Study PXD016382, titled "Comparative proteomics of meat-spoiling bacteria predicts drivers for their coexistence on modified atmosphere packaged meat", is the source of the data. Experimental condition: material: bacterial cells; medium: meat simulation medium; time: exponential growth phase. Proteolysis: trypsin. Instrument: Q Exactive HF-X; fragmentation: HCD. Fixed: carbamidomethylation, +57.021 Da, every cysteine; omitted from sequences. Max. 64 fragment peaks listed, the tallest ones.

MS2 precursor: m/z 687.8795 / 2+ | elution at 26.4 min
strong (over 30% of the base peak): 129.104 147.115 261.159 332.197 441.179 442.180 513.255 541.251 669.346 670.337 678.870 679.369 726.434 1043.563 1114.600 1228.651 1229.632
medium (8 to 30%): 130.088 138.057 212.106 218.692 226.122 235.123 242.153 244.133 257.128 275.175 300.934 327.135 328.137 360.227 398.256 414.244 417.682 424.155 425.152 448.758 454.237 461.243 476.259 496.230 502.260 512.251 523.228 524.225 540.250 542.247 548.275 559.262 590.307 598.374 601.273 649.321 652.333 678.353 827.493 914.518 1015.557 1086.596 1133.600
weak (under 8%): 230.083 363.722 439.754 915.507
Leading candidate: RLQSLQTSEANK (secure)
Elemental formula: C56H99N19O21 | Error: +13.2 ppm | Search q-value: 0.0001 | Precursor neutral mass: 1373.744 Da | Order not shown by the fragments: R1-Q3, S4-L5
Peak assignments: 147.115 y1, 261.159 y2, 332.197 y3, 461.243 y4, 548.275 y5, 649.321 y6, 398.256 b3, 598.374 b5, 726.434 b6, 363.722 b6 2+, 827.493 b7, 414.244 b7 2+, 914.518 b8, 1043.563 b9, 1114.600 b10, 1228.651 b11, 129.104 y1-H2O, 130.088 y1-NH3, 244.133 y2-NH3, 448.758 b8-H2O 2+, 678.870 precursor-H2O 2+, 679.369 precursor-NH3 2+